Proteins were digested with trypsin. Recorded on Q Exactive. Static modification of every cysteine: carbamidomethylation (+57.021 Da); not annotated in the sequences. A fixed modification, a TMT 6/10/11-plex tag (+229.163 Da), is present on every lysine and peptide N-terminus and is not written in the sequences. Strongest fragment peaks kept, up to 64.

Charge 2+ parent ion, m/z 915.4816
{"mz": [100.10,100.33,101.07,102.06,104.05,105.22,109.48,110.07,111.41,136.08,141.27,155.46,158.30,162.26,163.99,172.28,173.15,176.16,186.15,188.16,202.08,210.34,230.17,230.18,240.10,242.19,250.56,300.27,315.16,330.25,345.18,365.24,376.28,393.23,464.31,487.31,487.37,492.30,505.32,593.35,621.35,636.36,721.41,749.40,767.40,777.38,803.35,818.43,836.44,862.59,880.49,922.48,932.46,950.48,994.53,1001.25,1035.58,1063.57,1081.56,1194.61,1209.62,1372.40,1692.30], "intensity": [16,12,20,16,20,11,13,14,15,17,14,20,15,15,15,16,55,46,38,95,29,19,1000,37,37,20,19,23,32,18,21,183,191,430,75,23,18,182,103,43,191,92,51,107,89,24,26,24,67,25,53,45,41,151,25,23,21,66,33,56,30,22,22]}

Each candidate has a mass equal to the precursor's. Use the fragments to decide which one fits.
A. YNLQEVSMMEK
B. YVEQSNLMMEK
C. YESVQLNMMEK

Which one? B, YVEQSNLMMEK. Matched b and y ions stand at 7 for A, 16 for B and 9 for C.

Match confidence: near certain, 99%
Ions assigned:
mz,ion
230.17,tag ion
393.23,b1
621.35,b3
376.28,y1
365.24,a1
492.30,b2
950.48,b6
749.40,b4
505.32,y2
636.36,y3
767.40,y4
464.31,a2
836.44,b5
1063.57,b7
1194.61,b8
880.49,y5
721.41,a4
922.48,a6
593.35,a3
932.46,b6-18
1081.56,y7
1209.62,y8
202.08,internal SN
994.53,y6
818.43,b5-18
487.31,y2-18
101.07,immonium Q
104.05,immonium M
136.08,immonium Y
102.06,immonium E